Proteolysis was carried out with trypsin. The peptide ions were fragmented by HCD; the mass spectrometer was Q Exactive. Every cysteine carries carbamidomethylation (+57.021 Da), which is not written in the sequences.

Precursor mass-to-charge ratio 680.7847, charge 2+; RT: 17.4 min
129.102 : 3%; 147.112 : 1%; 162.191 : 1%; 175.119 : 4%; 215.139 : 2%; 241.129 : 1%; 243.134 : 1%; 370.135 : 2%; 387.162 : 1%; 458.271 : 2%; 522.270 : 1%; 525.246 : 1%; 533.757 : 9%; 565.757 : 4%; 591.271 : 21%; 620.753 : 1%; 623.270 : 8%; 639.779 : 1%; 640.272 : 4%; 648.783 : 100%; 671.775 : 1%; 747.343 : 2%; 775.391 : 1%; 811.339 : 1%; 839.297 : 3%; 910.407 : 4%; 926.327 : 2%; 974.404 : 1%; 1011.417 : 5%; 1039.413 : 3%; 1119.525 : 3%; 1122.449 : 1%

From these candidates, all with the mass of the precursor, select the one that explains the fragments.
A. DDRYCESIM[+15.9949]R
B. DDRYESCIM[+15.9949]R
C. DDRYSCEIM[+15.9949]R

It's A: DDRYCESIM[+15.9949]R.

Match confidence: very strong
Peak annotations: 175.119 (y1) | 522.270 (y4) | 811.339 (y6) | 974.404 (y7) | 565.757 (y8(2+)) | 623.270 (y9(2+)) | 387.162 (b3) | 839.297 (b6) | 926.327 (b7) | 1039.413 (b8) | 458.271 (y4-CH4SO) | 747.343 (y6-CH4SO) | 910.407 (y7-CH4SO) | 533.757 (y8-CH4SO(2+)) | 591.271 (y9-CH4SO(2+)) | 370.135 (b3-NH3) | 1122.449 (b9-CH4SO) | 1011.417 (a8) | 648.783 (prec-CH4SO(2+)) | 671.775 (prec-H2O(2+))